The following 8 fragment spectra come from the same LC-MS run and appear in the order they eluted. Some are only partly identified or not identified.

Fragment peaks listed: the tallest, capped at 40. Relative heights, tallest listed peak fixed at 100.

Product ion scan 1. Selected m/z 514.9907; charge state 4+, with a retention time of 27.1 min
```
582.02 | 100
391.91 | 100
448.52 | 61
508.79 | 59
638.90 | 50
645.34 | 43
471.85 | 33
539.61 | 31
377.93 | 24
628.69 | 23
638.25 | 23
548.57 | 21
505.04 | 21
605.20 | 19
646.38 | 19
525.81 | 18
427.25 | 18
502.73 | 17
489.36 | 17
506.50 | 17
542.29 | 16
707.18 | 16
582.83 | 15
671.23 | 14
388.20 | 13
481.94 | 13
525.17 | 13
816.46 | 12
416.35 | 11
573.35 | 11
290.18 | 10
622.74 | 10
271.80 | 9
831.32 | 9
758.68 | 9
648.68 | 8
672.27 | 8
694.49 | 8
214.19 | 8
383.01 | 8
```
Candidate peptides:
  (tmt)-SAEQHLISMC(cam)EDHDR (confidence 99%)
Theoretical neutral mass: 2055.9305 Da
Source protein: Bifunctional UDP-N-acetylglucosamine 2-epimerase/N-acetylmannosamine kinase (GNE, Q9Y223)
Peak annotations: y2 = 290.18; y3 = 427.25; y3 2+ = 214.19; y4 = 542.29; y4 2+ = 271.80; y5 = 671.23; y6 = 831.32; y6 2+ = 416.35; y7 2+ = 481.94; y9 2+ = 582.02; y10 2+ = 638.25; y11 3+ = 471.85; b2 = 388.20; b4 = 645.34; b5 2+ = 391.91; b6 2+ = 448.52; b7 2+ = 505.04; b8 2+ = 548.57; b11 2+ = 758.68; a3 = 489.36; y8 2+ or y4-NH3 = 525.17; b4 M+1 = 646.38

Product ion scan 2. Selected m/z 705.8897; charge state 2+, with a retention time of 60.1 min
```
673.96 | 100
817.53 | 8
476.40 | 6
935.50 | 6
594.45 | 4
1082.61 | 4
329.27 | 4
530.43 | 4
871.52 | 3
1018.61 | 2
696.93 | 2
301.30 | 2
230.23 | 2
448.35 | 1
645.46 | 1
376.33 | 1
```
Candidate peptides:
  (tmt)-VFPEDM(ox)AK(tmt) (confidence 99%)
Theoretical neutral mass: 1409.7630 Da
Source protein: Mediator of RNA polymerase II transcription subunit 10 (MED10, Q9BTT4)
Peak annotations: y1 = 376.33; y3 = 594.45; y6 = 935.50; y7 = 1082.61; b1 = 329.27; b2 = 476.40; b5 = 817.53; b7-NH3 = 1018.61; a1 = 301.30; a2 = 448.35

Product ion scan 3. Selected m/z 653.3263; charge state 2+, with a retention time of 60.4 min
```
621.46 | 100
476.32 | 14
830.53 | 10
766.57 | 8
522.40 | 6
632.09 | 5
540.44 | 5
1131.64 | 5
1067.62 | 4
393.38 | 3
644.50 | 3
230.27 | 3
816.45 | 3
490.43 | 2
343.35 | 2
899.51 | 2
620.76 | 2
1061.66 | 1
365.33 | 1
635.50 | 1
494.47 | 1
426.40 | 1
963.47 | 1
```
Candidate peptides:
  (tmt)-LM(ox)PQDWDR (confidence 99%)
Theoretical neutral mass: 1304.6386 Da
Source protein: Parafibromin (CDC73, Q6P1J9)
Peak annotations: y3 = 476.32; y6 = 816.45; y7 = 963.47; b1 = 343.35; b2 = 490.43; b5 = 830.53; b7 = 1131.64; precursor-H2O 2+ = 644.50

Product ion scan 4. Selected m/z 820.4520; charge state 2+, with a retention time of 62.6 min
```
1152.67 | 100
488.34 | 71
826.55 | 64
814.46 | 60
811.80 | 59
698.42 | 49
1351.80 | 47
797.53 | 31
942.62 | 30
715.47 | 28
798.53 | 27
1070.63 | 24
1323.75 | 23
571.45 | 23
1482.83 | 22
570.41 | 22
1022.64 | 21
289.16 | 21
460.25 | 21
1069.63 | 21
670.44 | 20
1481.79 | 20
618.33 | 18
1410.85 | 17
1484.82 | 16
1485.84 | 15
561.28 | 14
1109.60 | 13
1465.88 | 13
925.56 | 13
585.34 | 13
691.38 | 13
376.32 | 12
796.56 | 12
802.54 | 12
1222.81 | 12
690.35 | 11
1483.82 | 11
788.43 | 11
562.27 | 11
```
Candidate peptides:
  (tmt)-SGNPLQPVSIENR (confidence 99%)
Theoretical neutral mass: 1638.8892 Da
Source protein: Protein TASOR 2 (TASOR2, Q5VWN6)
Peak annotations: y2 = 289.16; y5 = 618.33; y7 = 814.46; y8 = 942.62; y10 = 1152.67; y12 = 1323.75; b3 = 488.34; b4 = 585.34; b5 = 698.42; b6 = 826.55; b8 = 1022.64; b9 = 1109.60; b10 = 1222.81; b11 = 1351.80; b12 = 1465.88; y7-H2O = 796.56; y8-NH3 = 925.56; a3 = 460.25; a5 = 670.44; precursor-H2O 2+ = 811.80

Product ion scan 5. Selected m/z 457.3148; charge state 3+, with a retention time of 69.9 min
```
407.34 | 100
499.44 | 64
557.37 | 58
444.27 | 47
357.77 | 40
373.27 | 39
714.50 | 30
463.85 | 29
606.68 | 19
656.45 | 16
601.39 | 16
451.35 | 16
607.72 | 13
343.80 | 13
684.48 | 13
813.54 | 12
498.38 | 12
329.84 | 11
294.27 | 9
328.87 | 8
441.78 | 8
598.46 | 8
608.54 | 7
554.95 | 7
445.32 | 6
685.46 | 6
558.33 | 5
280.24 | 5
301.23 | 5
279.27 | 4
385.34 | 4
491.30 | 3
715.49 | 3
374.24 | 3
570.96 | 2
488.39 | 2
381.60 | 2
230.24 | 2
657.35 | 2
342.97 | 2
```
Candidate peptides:
  (tmt)-K(tmt)VPVLLSR (confidence 90%)
Theoretical neutral mass: 1368.9223 Da
Source protein: DNA repair protein XRCC3 (XRCC3, O43542)
Peak annotations: y4 = 488.39; y6 = 684.48; y6 2+ = 342.97; b2 2+ = 343.80; b4 2+ = 441.78; b5 2+ = 498.38; b6 2+ = 554.95; b7 2+ = 598.46; y5 2+ or b1 2+ = 294.27; precursor-H2O 3+ = 451.35; y6 M+1 = 685.46

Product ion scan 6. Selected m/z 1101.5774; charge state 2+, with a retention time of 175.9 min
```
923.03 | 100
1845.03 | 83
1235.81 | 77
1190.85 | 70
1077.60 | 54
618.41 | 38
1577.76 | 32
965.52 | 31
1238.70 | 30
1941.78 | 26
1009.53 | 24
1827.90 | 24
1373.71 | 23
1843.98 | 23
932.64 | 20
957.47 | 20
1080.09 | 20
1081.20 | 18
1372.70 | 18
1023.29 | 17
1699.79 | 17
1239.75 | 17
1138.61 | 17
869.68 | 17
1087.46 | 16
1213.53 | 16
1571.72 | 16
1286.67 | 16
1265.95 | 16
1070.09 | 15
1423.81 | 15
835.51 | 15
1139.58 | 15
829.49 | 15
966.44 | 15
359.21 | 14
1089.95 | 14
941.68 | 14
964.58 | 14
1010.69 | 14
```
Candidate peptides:
  (tmt)-EPGLGFSFEFTEQQK(tmt) (confidence 90%)
Theoretical neutral mass: 2201.1410 Da
Source protein: Medium-chain specific acyl-CoA dehydrogenase, mitochondrial (ACADM, P11310)
Peak annotations: y6 = 1009.53; y7 = 1138.61; y9 = 1372.70; y14 = 1843.98; b1 = 359.21; b11-H2O = 1423.81; y6 M+1 = 1010.69; y7 M+1 = 1139.58

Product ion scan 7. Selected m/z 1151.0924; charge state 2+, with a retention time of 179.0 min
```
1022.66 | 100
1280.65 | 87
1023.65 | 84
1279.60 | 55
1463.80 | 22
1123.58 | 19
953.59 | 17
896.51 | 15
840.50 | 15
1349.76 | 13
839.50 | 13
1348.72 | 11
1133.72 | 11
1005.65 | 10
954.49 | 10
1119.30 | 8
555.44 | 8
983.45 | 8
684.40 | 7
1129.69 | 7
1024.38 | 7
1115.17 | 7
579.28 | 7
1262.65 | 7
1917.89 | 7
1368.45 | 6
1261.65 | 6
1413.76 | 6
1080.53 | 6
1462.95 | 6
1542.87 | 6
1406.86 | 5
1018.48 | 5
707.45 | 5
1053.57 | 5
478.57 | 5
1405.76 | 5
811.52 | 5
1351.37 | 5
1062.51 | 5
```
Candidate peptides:
  (tmt)-TFTMEGGPGGDPQLEGLIPR (confidence 90%)
Theoretical neutral mass: 2300.1674 Da
Source protein: Kinesin-like protein KIFC1 (KIFC1, Q9BW19)
Peak annotations: y5 = 555.44; y6 = 684.40; y9 = 1022.66; y13 = 1348.72; y14 = 1405.76; y15 = 1462.95; b3 = 579.28; b5 = 839.50; b6 = 896.51; b7 = 953.59; b11 = 1279.60; y9-NH3 = 1005.65; b11-H2O = 1261.65; b11-NH3 = 1262.65; a5 = 811.52; b7 M+1 = 954.49; y14 M+1 = 1406.86

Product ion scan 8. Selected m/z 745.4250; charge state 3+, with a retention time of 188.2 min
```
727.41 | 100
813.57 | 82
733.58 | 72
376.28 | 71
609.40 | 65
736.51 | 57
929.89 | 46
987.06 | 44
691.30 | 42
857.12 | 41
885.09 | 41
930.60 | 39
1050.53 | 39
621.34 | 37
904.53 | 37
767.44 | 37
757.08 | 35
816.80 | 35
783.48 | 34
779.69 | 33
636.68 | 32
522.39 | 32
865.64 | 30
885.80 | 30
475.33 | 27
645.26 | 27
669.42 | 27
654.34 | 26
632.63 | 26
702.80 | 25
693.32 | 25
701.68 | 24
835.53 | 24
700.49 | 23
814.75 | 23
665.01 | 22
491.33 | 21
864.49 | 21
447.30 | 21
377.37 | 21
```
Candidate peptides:
  (tmt)-LSPSAASDAVLSALLSIFSR (confidence 60%)
Peak annotations: y4 = 522.39; y5 = 609.40; y7 = 835.53; b11 2+ = 621.34; b12 2+ = 665.01; b13 2+ = 700.49; b14 2+ = 757.08; b15 2+ = 813.57; b16 2+ = 857.12; b18 2+ = 987.06; b17-H2O 2+ = 904.53

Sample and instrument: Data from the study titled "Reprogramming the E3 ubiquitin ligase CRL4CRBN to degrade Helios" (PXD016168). The biological source of the sample is Homo sapiens. Recorded for this sample: run type: fraction series; strain: Jurkat; material: cells; health: T-cell acute lymphoblastic leukemia cell line; time: 4 hours; tmt channels: vehicle (DMSO) x3, ALV1 1 µM, ALV2 1 µM; fraction: 10. The digest was prepared with trypsin. Instrument: Orbitrap Fusion Lumos (fragmentation by CID). Low-resolution MS/MS; allow 0.5 m/z on fragment masses.